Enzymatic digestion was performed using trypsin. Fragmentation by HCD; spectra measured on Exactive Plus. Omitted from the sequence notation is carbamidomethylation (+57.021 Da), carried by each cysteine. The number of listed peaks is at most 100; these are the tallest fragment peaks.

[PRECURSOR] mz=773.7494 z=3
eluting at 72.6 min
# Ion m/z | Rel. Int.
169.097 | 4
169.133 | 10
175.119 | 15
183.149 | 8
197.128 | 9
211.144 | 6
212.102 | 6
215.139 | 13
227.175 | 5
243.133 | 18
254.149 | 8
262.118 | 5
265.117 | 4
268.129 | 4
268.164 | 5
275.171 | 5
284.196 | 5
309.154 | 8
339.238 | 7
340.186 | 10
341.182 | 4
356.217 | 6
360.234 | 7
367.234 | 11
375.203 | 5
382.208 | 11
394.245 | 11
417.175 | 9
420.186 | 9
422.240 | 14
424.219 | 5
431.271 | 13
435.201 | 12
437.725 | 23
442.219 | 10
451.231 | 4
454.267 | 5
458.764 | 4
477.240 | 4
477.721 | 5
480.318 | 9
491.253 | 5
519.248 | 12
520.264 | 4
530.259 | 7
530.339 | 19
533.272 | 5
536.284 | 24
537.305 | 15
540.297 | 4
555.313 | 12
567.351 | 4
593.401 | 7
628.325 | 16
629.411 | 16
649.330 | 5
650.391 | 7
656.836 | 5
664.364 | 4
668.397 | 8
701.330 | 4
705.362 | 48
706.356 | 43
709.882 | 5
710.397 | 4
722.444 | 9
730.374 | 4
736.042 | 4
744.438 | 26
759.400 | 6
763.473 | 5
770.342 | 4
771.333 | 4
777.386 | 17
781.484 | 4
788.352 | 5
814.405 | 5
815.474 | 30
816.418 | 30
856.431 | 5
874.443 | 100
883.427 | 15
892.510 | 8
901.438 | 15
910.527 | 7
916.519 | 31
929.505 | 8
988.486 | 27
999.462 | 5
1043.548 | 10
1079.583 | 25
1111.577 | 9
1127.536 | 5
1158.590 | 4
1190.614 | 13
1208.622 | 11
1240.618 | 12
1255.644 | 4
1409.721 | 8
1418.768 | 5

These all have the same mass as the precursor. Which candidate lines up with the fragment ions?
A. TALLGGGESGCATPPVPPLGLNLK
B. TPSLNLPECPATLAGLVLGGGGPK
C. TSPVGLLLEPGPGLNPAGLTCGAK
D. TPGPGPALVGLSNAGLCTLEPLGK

C. Per candidate, the matched b and y ions number 0 for A, 0 for B, 18 for C and 0 for D.

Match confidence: 0.99
Peak assignments:
212.102	internal GPG
254.149	internal PVG
268.129	b3-18
268.164	internal PGL
275.171	y3
284.196	internal GLL
309.154	internal PGPG
340.186	internal LEP
341.182	internal SPVG
356.217	internal LLE
367.234	internal PVGL
382.208	internal PGLN
422.240	internal PGPGL
424.219	b5-18
435.201	y4
437.725	y9^2
480.318	internal PVGLL
536.284	internal PGPGLN
537.305	b6-18
555.313	b6
593.401	internal PVGLLL
628.325	y13^2
649.330	y6
650.391	b7-18
656.836	y14^2
668.397	b7
705.362	y15^2
706.356	y7
763.473	b8-18
777.386	y8
781.484	b8
856.431	y9-18
874.443	y9
892.510	b9-18
910.527	b9
988.486	y10
1158.590	y12
1255.644	y13
1409.721	y15